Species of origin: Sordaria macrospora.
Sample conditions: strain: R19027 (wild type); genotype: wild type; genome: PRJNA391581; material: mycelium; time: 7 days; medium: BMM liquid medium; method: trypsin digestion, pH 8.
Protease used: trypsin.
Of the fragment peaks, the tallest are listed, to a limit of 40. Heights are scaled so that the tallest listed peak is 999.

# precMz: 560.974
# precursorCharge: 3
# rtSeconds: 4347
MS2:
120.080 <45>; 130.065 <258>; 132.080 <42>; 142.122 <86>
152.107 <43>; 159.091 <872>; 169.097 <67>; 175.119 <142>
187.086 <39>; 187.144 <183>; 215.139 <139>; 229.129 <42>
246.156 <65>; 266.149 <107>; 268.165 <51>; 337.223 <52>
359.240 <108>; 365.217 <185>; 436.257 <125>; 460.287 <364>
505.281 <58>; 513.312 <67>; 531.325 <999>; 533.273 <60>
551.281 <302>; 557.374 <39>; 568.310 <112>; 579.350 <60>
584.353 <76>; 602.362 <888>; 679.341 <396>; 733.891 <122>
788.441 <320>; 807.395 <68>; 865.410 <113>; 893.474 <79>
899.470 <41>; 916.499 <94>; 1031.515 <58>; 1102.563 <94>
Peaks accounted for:
159.091: immonium W
169.097: int(PA)
175.119: y_1
187.144: a_2
215.139: b_2
229.129: y_2-NH3
246.156: y_2
266.149: int(PPA)
268.165: int(PAV)
359.240: y_3
365.217: int(PPAV)
436.257: int(PPAVA)
460.287: y_4
513.312: y_5-H2O
531.325: y_5
551.281: int(PPAVAD)
579.350: b_6
584.353: y_6-H2O
602.362: y_6
733.891: y_14++
788.441: y_7
893.474: b_9
899.470: y_8-NH3
916.499: y_8
1102.563: y_10
Leading candidate: LTPPAVADQWAATLAR
Reliability: 99%
Other possibilities: none
PTMs: none
Molecular formula: C76H121N21O22
Backbone bonds with an ion: 10 of 15
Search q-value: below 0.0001
From protein: BPL/LPL catalytic domain-containing protein (SMACR_01286, A0A8S8ZXT2)
Location: 295-310
Taxon: Sordaria macrospora
Precursor neutral mass: 1679.900 Da